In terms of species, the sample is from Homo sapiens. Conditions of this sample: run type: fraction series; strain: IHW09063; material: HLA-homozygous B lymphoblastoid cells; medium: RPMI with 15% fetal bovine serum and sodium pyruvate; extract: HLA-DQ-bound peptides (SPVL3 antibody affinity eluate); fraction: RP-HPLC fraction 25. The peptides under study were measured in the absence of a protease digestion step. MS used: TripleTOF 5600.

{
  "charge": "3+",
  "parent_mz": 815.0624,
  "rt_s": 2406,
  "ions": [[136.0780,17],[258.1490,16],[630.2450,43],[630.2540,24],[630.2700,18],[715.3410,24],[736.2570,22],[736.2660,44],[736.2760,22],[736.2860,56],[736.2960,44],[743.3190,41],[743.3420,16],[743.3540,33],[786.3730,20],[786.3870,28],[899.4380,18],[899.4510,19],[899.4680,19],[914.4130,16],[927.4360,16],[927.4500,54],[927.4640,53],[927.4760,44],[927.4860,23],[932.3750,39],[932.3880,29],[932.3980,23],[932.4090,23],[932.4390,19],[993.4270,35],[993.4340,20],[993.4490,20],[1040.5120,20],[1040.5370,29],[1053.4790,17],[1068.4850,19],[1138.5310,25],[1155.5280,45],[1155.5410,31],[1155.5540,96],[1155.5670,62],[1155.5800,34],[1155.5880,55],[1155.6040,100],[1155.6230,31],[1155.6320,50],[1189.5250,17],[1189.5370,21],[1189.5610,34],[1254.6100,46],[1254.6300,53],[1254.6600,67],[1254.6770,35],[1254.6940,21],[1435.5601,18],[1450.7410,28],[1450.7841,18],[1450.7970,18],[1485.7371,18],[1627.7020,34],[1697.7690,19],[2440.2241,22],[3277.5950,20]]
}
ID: REDDNIAIIDVPVPSFSDSDPAA 0.90
Modified residues: none
Chemical formula: C105H163N27O40
Error: +4.2 ppm
Backbone bonds with an ion: 8 of 22
Source protein: Integral membrane protein 2A (ITM2A, O43736)
Location: 118-140
Protein's organism: Homo sapiens
Observed mass: 2442.165 Da
Annotation:
m/z 258.1490: y3
m/z 630.2450: b5
m/z 715.3410: a6
m/z 743.3420: b6
m/z 899.4510: a8
m/z 927.4500: b8
m/z 993.4270: y10
m/z 1040.5370: b9
m/z 1138.5310: b10-NH3
m/z 1155.5670: b10
m/z 1189.5370: y12
m/z 1254.6300: b11
m/z 1450.7410: b13